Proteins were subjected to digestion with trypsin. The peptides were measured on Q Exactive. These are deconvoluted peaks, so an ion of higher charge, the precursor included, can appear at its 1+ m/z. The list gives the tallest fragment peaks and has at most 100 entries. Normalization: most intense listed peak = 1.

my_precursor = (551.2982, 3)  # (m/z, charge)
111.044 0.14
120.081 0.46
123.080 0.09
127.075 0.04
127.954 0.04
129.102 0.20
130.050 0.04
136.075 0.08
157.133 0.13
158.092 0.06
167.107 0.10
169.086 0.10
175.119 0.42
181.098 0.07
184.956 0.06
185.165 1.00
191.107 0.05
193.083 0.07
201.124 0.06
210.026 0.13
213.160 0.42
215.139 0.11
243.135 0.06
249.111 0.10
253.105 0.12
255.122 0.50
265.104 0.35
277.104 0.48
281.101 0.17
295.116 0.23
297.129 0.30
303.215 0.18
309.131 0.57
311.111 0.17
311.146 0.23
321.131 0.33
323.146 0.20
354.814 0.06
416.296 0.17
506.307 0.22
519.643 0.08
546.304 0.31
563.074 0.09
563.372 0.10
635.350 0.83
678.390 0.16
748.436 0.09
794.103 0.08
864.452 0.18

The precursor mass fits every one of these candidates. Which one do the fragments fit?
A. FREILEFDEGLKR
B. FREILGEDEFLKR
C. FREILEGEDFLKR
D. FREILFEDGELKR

C
b and y ions matched in the spectrum: 5 for A, 5 for B, 7 for C and 4 for D.

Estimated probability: 99%
Explained peaks:
120.081 imm(F)
175.119 y1
546.304 b4
303.215 y2
864.452 y7
416.296 y3
678.390 y5
563.372 y4
158.092 y1-NH3